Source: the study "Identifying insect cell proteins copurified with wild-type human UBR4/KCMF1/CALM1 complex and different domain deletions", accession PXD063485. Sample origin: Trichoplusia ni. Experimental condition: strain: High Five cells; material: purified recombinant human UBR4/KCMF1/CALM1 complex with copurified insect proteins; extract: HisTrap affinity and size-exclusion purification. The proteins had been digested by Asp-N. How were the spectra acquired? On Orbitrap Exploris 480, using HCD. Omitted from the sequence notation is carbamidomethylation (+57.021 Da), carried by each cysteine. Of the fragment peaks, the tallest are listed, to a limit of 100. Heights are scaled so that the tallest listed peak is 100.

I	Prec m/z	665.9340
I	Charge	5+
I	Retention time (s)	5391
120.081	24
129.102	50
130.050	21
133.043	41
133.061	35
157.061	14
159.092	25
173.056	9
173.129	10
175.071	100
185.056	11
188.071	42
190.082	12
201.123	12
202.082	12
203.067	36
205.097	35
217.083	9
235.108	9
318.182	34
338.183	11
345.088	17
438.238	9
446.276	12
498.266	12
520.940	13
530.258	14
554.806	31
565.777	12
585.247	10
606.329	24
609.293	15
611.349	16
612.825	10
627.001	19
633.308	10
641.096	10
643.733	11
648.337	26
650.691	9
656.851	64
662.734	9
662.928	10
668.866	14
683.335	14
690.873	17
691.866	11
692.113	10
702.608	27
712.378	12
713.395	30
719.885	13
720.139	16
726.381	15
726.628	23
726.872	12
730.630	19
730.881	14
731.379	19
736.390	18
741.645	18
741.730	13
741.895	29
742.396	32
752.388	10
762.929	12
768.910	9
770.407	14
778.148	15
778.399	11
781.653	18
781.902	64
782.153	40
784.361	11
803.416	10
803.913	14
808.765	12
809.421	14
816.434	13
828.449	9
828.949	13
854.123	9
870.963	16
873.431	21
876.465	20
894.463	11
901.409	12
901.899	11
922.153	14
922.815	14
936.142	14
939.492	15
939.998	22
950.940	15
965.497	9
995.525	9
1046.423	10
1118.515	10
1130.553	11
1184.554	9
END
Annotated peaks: 120.081 imm. F, 133.043 imm. C(cam), 159.092 imm. W, 175.071 a(2), 185.056 b(2)-18, 203.067 b(2), 205.097 y(1), 318.182 y(2), 338.183 SLH internal, 345.088 b(3)-18, 438.238 y(11)^3+, 446.276 y(3), 606.329 y(10)^2+, 648.337 y(11)-17^2+, 656.851 y(11)^2+, 713.395 y(12)^2+, 762.929 y(13)^2+, 784.361 b(13)-18^2+, 809.421 y(20)^3+, 870.963 y(15)^2+, 901.409 b(15)^2+, 939.492 y(16)^2+, 939.998 y(16)^2+ M+1, 950.940 b(16)^2+
Plausible peptides:
#1 DSCSLHSICFIKHSEVITGNLRGHMKIW 90%
Mods: only the fixed ones
Monoisotopic mass: 3324.6318 Da
Intensity explained: 34%
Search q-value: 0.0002
Taxon: Trichoplusia ni
Stretches of unproven order: D1-S2, C3-I8, C9-K12, S14-E15, G19-M25